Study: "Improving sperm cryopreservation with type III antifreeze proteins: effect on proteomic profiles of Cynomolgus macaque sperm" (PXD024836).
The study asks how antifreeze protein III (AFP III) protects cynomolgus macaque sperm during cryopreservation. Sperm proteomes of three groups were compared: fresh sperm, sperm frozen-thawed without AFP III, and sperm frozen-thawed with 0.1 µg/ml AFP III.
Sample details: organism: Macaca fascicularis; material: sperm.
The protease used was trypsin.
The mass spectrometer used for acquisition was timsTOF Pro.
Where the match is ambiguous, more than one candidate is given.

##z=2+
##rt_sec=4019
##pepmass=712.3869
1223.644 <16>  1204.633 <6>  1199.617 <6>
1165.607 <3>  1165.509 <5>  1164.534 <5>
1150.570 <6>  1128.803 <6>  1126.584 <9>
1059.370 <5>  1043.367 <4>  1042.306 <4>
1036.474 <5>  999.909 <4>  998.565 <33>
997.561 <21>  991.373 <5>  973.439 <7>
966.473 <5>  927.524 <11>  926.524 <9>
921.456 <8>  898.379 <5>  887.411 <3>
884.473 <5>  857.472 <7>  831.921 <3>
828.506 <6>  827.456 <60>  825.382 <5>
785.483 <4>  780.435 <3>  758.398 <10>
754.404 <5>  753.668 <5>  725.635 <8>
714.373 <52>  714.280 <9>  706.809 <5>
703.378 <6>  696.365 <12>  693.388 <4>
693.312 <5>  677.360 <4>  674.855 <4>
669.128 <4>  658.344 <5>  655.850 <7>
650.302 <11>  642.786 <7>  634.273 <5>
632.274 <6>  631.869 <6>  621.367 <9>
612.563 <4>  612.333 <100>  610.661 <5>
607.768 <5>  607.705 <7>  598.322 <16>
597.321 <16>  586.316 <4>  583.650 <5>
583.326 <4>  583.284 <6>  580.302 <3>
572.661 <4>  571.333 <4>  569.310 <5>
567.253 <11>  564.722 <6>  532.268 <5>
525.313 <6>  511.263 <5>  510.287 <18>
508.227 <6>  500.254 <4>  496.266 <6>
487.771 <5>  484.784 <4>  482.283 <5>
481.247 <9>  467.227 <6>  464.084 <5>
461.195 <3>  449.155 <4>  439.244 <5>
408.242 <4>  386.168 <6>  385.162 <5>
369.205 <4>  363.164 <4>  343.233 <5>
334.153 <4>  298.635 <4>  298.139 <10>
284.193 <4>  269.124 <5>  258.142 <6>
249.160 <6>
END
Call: LSPEAVLFTYVGK (very high, 99%)
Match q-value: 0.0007; Stretches of unproven order: T9-K13
Fragment assignments:
mz,ion
284.193,int AVL
298.139,int PEA
510.287,int PEAVL
597.321,b6
612.333,y11(2+)
655.850,y12(2+)
696.365,y6-H2O
703.378,parent-H2O(2+)
714.373,y6
827.456,y7
857.472,b8
926.524,y8
927.524,y8 iso1
997.561,y9
1126.584,y10
1223.644,y11